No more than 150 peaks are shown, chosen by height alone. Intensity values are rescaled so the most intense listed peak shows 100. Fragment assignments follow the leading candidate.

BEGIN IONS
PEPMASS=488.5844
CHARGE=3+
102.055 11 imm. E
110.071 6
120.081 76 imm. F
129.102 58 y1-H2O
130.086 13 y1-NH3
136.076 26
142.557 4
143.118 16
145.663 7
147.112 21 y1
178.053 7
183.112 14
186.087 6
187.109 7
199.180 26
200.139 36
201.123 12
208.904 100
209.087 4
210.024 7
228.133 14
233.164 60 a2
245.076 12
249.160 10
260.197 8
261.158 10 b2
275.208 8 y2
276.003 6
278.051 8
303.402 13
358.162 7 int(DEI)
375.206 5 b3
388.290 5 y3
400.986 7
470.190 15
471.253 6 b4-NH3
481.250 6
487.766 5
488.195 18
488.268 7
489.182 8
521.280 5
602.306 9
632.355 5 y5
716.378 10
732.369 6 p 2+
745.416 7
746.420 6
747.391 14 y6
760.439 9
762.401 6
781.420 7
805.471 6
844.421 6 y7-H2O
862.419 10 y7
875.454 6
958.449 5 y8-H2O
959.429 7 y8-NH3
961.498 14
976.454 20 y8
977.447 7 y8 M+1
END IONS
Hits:
#1 FINLNDN[Deamidated]DEIKK (confidence 0.98)
PTMs: deamidation on N7 | Molecular formula: C64H102N16O23 | Observed mass: 1462.731 Da | Stretches of unproven order: F1-I2, D8-E9

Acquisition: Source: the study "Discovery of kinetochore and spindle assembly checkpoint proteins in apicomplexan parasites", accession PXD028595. This sample is of Plasmodium berghei anka origin. Recorded for this sample: strain: ANKA; extract: immunoprecipitation (on-bead digest). Instrument: Q Exactive HF.